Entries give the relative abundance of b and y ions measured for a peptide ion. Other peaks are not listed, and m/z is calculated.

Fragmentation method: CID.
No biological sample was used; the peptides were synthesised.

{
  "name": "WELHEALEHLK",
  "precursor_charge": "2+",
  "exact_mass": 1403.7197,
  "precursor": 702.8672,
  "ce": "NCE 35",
  "mz": [260.197,316.129,348.161,355.713,383.680,397.256,429.213,440.222,488.764,504.743,526.298,545.306,566.272,573.272,609.828,629.814,639.382,695.315,710.420,766.352,839.462,879.436,976.521,1008.479,1089.605,1145.537,1218.648,1258.621],
  "intensity": [13,22,2,8,3,17,9,2,31,4,28,100,18,61,7,44,37,22,23,16,66,17,66,32,36,16,1,21],
  "assignment": ["y2","b2","b5++","y6++","b6++","y3","b3","b7++","y8++","b8++","y4","y9++","b4","b9++","y10++","b10++","y5","b5","y6","b6","y7","b7","y8","b8","y9","b9","y10","b10"]
}

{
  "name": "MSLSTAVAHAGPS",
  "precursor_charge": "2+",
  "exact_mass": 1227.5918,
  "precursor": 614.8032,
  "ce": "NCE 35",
  "mz": [203.103,219.080,260.124,270.132,331.161,332.164,355.185,419.196,449.726,468.220,485.245,505.767,513.755,520.244,539.257,549.283,562.282,591.281,638.326,690.349,709.363,761.386,810.410,897.442,898.445,969.482,1010.527,1026.504,1097.559],
  "intensity": [34,5,2,2,7,9,1,7,2,31,3,13,9,4,53,18,27,11,51,9,49,6,35,39,30,9,16,100,6],
  "assignment": ["y2","b2","y3","y6++","y4","b3","y8++","b4","b9++","y5","b10++","y11++","b11++","b5","y6","y12++","b12++","b6","y7","b7","y8","b8","y9","y10","b9","b10","y11","b11","y12"]
}

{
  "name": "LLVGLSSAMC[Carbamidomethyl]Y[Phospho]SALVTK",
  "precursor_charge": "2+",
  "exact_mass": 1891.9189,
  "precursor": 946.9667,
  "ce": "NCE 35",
  "mz": [326.244,347.229,383.265,460.313,496.349,511.225,531.350,576.745,583.381,612.264,618.382,655.780,670.413,699.296,741.451,755.838,784.348,833.883,861.412,872.491,890.425,1021.442,1032.522,1152.483,1223.520,1275.551,1310.552,1362.583,1397.584,1433.620,1510.668,1546.704,1567.690,1645.773,1746.821],
  "intensity": [3,29,26,19,15,4,14,4,21,6,23,11,11,49,25,22,30,84,37,34,29,46,12,96,55,16,84,15,100,13,9,25,18,24,10],
  "assignment": ["b3","y3","b4","y4","b5","y8++","y5","y9++","b6","y10++","y6","y11++","b7","y12++","b8","y13++","y14++","y15++","y7","b9","y16++","y8","b10","y9","y10","b11","y11","b12","y12","b13","y13","b14","y14","b15","b16"]
}

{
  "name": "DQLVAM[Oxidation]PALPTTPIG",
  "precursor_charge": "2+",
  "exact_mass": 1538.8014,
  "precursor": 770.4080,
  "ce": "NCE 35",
  "mz": [244.093,286.176,357.177,387.224,456.245,527.282,585.324,674.318,698.408,842.408,866.498,955.492,1013.534,1052.544,1084.571,1153.592,1183.639,1254.640],
  "intensity": [1,5,3,2,5,5,94,44,9,7,53,100,8,1,12,3,1,10],
  "assignment": ["b2","y3","b3","y4","b4","b5","y6","b6","y7","b8","y9","b9","y10","b10","y11","b11","y12","b12"]
}

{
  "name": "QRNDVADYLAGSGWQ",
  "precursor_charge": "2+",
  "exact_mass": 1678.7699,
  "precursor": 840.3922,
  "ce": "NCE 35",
  "mz": [285.167,333.156,390.177,399.210,477.209,481.720,514.237,534.231,573.781,602.291,605.268,613.305,645.807,674.318,684.342,718.352,767.358,776.363,799.369,881.415,962.433,996.442,1067.479,1075.517,1146.554,1166.548,1203.575,1281.575,1290.607,1347.629,1395.618,1533.708],
  "intensity": [2,11,9,1,10,2,12,52,2,2,68,27,6,7,26,51,71,4,56,40,38,19,26,89,100,6,20,1,32,21,3,16],
  "assignment": ["b2","y2","y3","b3","y4","b8++","b4","y5","b10++","b11++","y6","b5","b12++","b13++","b6","y7","b14++","y14++","b7","y8","b8","y9","y10","b9","b10","y11","b11","y12","b12","b13","y13","b14"]
}

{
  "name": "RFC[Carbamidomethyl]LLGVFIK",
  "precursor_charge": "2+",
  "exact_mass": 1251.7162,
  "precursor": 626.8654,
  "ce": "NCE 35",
  "mz": [260.197,304.177,374.202,407.265,423.736,464.207,475.281,497.271,506.334,548.815,553.813,563.355,577.292,676.439,690.376,747.397,789.523,846.465,949.554,993.534,1096.622,1106.618],
  "intensity": [11,2,6,24,16,3,2,12,5,6,7,15,13,6,14,26,3,88,3,100,5,62],
  "assignment": ["y2","b2","b6++","y3","b7++","b3","y8++","b8++","y4","y9++","b9++","y5","b4","y6","b5","b6","y7","b7","y8","b8","y9","b9"]
}

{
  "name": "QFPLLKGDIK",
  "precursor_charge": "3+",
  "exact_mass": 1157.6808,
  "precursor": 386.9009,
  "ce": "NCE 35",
  "mz": [147.113,260.197,276.134,280.674,337.216,375.224,393.758,432.245,442.284,450.253,506.795,515.818,883.561],
  "intensity": [3,100,3,11,8,3,23,2,85,61,3,5,2],
  "assignment": ["y1","y2","b2","y5++","y6++","y3","y7++","y4","y8++","b8++","b9++","y9++","y8"]
}

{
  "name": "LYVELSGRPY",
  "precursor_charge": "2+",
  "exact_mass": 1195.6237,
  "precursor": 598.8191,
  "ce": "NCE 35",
  "mz": [277.155,279.134,376.223,411.211,435.235,459.756,460.745,492.257,505.266,508.282,542.277,579.289,618.350,692.373,705.382,762.403,821.415,918.504,920.484],
  "intensity": [15,52,9,5,7,4,7,36,12,4,5,35,17,22,19,4,22,100,33],
  "assignment": ["b2","y2","b3","y7++","y3","b8++","y8++","y4","b4","b9++","y9++","y5","b5","y6","b6","b7","y7","b8","y8"]
}

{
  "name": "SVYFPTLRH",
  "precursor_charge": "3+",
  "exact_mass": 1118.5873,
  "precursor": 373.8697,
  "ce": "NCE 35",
  "mz": [187.108,312.178,385.719,467.251,623.362],
  "intensity": [11,5,2,100,4],
  "assignment": ["b2","y2","y6++","y7++","y5"]
}

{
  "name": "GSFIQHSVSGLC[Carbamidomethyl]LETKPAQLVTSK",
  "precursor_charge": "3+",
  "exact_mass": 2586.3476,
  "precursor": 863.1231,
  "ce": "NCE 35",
  "mz": [274.176,292.129,335.193,405.213,422.250,434.261,486.298,533.272,536.822,547.345,557.288,601.343,637.303,657.885,670.331,675.404,693.845,737.900,746.441,757.363,758.367,794.442,808.891,822.953,843.493,856.431,866.469,916.003,921.464,943.463,956.983,959.519,971.588,1000.485,1021.012,1028.049,1072.636,1077.554,1092.078,1113.569,1127.089,1148.620,1177.612,1201.679,1221.128,1222.154,1273.599,1314.763,1386.683,1474.793,1515.726,1616.774,1744.869],
  "intensity": [8,3,9,5,3,4,3,3,6,4,2,3,4,3,15,3,2,13,5,9,6,4,11,8,100,3,3,21,2,7,3,57,14,3,7,89,16,7,26,17,13,7,7,10,5,2,7,5,6,2,11,5,1],
  "assignment": ["y5++","b3","y3","b4","y8++","y4","y9++","b5","y10++","y5","b11++","y11++","b12++","y12++","b6","y6","b13++","y13++","y7","b7","b14++","y14++","b15++","y15++","y8","b8","y16++","y17++","b17++","b9","b18++","y18++","y9","b10","b19++","y19++","y10","b20++","y20++","b11","b21++","y21++","b22++","y11","b23++","y22++","b12","y12","b13","y13","b14","b15","b16"]
}

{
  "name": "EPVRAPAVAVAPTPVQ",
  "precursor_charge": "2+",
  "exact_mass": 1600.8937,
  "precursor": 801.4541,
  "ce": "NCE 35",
  "mz": [326.171,343.198,444.245,482.272,495.790,531.309,541.298,553.309,579.835,612.335,630.359,638.872,650.362,678.885,688.406,711.404,721.399,728.420,736.933,782.441,820.468,881.509,891.505,952.546,990.573,1049.599,1061.610,1120.636,1158.663,1259.711,1276.737,1455.832],
  "intensity": [4,61,6,4,5,9,93,7,3,94,4,7,5,10,16,26,16,39,15,62,32,14,18,11,85,18,100,7,3,36,1,2],
  "assignment": ["b3","y3","y4","b4","b10++","b11++","y5","b5","b12++","y6","b13++","y13++","b6","b14++","y14++","y7","b7","b15++","y15++","y8","b8","y9","b9","y10","b10","y11","b11","y12","b12","b13","y13","b15"]
}

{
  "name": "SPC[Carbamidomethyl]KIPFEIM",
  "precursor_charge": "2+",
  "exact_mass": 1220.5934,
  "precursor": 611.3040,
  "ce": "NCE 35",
  "mz": [185.092,263.142,345.123,392.185,439.246,473.218,480.236,519.262,536.778,539.253,567.788,586.302,636.306,683.354,749.390,830.423,877.485,959.466,1037.516,1072.550],
  "intensity": [1,12,2,4,1,10,29,6,100,3,23,50,43,1,6,7,5,32,4,6],
  "assignment": ["b2","y2","b3","y3","y7++","b4","b8++","y8++","b9++","y4","y9++","b5","y5","b6","y6","b7","y7","b8","y8","b9"]
}